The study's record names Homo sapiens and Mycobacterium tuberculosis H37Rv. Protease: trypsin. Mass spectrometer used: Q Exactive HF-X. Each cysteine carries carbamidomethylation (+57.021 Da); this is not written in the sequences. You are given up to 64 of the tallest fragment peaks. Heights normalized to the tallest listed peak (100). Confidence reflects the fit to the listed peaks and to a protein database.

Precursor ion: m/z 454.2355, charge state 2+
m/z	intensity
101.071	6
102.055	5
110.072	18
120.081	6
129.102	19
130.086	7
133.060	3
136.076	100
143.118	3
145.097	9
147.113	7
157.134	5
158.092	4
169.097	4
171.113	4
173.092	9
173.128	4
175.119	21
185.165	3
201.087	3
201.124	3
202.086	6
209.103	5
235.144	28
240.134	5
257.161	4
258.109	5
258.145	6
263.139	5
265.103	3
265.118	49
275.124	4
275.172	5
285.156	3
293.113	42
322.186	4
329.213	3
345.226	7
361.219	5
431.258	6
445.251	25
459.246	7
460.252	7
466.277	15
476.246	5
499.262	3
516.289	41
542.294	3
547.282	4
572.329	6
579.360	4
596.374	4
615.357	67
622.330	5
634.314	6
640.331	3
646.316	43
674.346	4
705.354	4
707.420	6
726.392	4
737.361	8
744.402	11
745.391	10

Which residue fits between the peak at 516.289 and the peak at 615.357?
Gap 99.068: valine (V), residue mass 99.068.

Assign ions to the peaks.
175.12 y(1) +R, 445.25 y(5), 516.29 y(6) +A, 615.36 y(7) +V, 744.40 y(8) +E, 293.11 b(2) +YE, 158.09 y(1)-NH3, 257.16 y(2)-NH3, 499.26 y(6)-NH3, 726.39 y(8)-H2O, 265.12 a(2), 143.12 internal VA-CO, 171.11 internal VA, 285.16 internal VAGG, 102.06 E immonium, 136.08 Y immonium

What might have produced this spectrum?
1) YEVAGGGVR (confident)
Likely also present: LAHHLIDQGVQK [z=3] - 147.11 y(1), 275.17 y(2), 322.19 b(3), 431.26 y(4), 459.25 b(4), 572.33 b(5), 674.35 y(6)